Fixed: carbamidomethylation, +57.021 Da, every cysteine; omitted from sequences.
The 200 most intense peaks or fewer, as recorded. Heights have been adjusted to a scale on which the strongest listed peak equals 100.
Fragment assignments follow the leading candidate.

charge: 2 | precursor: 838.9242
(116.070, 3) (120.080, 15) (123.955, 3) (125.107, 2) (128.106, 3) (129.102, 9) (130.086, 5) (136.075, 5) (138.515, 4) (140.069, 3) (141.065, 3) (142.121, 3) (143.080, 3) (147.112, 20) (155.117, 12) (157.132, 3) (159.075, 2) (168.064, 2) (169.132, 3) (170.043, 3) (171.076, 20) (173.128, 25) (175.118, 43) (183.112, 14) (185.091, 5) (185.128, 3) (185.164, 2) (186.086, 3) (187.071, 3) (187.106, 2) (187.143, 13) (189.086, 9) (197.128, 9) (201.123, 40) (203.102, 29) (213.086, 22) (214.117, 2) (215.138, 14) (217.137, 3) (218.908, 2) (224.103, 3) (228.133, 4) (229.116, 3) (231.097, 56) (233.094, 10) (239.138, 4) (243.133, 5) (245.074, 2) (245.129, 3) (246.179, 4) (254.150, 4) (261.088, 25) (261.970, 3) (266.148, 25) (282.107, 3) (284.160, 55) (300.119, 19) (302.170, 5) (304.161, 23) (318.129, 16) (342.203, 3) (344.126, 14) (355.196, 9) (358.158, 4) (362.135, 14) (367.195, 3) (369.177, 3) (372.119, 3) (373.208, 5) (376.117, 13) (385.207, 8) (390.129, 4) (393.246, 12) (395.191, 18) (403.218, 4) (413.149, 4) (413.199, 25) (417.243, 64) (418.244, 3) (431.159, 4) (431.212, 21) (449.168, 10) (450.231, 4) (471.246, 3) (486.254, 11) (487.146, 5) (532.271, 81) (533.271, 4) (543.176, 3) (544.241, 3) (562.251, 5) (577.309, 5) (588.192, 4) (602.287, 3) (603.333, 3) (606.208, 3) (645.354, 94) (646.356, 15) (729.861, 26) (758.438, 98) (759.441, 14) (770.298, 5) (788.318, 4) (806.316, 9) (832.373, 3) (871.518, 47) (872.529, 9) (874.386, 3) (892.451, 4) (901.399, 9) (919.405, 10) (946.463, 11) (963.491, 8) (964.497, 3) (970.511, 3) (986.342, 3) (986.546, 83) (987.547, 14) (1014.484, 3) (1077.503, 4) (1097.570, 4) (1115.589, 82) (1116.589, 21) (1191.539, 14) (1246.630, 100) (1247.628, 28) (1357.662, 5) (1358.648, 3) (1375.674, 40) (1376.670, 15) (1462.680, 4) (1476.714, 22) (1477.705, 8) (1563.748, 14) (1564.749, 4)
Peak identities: {"147.112": "y1", "246.179": "y2", "393.246": "y3", "946.463": "y7", "1077.503": "y8", "1191.539": "y9", "1375.674": "y11", "1462.680": "y12", "1563.748": "y13", "215.138": "b2", "302.170": "b3", "373.208": "b4", "129.102": "y1-H2O", "130.086": "y1-NH3", "1357.662": "y11-H2O", "1358.648": "y11-NH3", "197.128": "b2-H2O", "284.160": "b3-H2O", "355.196": "b4-H2O", "187.143": "a2", "120.080": "immonium F", "136.075": "immonium Y", "1376.670": "y11 13C", "1564.749": "y13 13C"}
First choice: LTSALNMFENYFVK
Match confidence: very strong, 99%
Formula: C78H117N17O22S
Monoisotopic mass: 1675.8280 Da
Error: +3.5 ppm
Matched intensity: 16%
Cleavages seen: 10 of 13
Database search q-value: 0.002
Order not fixed by the main ion series: F8-Y11

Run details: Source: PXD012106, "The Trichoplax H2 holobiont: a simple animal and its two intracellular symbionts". Species sampled: Trichoplax sp. H2. Experimental condition: material: whole animals. The sample was digested using trypsin. Mass spectrometer: Q Exactive. Fragmentation method: HCD.